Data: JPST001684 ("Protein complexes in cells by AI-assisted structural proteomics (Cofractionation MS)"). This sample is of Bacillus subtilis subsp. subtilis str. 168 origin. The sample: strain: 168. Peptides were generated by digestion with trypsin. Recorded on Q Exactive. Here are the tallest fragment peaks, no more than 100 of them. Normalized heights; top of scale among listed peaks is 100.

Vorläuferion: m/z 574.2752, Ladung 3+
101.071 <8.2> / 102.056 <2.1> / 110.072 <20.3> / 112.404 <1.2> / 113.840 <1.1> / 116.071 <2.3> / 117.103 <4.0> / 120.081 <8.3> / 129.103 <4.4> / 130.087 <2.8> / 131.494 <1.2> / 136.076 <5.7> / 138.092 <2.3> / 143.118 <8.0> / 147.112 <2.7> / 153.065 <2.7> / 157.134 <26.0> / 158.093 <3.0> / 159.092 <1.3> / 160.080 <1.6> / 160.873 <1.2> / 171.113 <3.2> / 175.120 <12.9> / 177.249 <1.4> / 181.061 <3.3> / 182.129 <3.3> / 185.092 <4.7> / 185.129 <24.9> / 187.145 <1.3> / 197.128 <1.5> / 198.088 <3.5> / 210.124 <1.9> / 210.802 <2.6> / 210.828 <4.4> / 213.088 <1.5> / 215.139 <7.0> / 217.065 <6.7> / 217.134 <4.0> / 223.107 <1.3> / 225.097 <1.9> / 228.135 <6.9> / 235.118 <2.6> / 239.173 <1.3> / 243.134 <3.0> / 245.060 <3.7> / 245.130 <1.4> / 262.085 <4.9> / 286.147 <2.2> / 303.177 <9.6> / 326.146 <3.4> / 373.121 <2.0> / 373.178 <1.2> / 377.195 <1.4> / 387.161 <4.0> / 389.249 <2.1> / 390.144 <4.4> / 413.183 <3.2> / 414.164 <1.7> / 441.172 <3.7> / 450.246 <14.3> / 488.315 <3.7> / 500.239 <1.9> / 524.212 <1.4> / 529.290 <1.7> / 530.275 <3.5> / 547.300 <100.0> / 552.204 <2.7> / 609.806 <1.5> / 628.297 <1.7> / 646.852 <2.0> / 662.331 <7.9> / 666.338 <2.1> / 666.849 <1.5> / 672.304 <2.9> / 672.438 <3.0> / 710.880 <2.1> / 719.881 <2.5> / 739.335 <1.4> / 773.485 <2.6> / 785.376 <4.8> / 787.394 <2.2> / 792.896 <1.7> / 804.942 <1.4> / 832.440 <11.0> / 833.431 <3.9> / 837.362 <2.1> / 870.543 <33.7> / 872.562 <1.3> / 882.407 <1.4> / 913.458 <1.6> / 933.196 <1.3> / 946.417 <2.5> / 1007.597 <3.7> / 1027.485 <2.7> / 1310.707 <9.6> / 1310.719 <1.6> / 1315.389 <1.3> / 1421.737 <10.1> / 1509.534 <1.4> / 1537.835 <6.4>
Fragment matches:
175.120: y1 +R
303.177: y3 +GA
450.246: y4 +F
547.300: y5 +P
662.331: y6 +D
832.440: y8 +GI
609.806: y11(2+) +RDN(deam)
666.338: y12(2+) +L
787.394: y14(2+) +NQ
262.085: b2 +M(ox)N
390.144: b3 +Q
946.417: b8
158.093: y1-NH3
286.147: y3-NH3
530.275: y5-NH3
198.088: b2-CH4SO
245.060: b2-NH3
326.146: b3-CH4SO
373.121: b3-NH3
882.407: b8-CH4SO
387.161: int(RDN(deam))
101.071: immonium Q
120.081: immonium F
Sequence: M(ox)NQLRDN(deam)GIDPFGAR (highly likely)
Elemental formula: C71H113N23O25S; Calculated monoisotopic mass: 1719.7999 Da; Error: +2.3 ppm; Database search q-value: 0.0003; Protein match: Lysine--tRNA ligase (lysS, P37477); Species: Bacillus subtilis; Stretches of unproven order: R5-N7, G13-A14